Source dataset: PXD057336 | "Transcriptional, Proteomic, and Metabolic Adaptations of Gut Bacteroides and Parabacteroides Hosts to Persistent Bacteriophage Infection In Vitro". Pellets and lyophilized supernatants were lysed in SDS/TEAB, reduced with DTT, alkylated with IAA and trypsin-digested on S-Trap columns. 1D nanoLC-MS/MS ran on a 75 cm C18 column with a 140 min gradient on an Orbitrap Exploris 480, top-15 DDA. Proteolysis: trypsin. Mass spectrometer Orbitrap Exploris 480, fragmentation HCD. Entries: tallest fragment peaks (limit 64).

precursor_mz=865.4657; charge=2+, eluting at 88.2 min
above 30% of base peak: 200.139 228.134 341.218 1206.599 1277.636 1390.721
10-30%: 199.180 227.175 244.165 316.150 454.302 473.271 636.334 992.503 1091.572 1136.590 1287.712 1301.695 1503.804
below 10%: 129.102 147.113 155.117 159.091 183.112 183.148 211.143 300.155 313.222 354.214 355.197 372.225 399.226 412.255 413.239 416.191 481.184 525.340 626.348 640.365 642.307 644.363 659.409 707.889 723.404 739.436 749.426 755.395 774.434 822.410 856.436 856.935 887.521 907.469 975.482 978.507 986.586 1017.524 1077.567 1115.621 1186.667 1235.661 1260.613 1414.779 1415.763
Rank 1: SDIIDAEVLDAAKELK
Chance of being right: 90%
Alternative assignments: none found
Formula: C75H128N18O28
Calculated monoisotopic mass: 1728.9145 Da
Precursor error: +1.3 ppm
Intensity explained: 11%
Backbone bonds with an ion: 9 of 15
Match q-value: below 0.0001
Observed mass: 1728.917 Da
Annotated peaks: y1-H2O+ = 129.10; y1+ = 147.11; b3+ = 316.15; y6+ = 659.41; y13++ = 707.89; y7+ = 774.43; y8+ = 887.52; y9+ = 986.59; y10+ = 1115.62; y11+ = 1186.67; y12+ = 1301.70; y13+ = 1414.78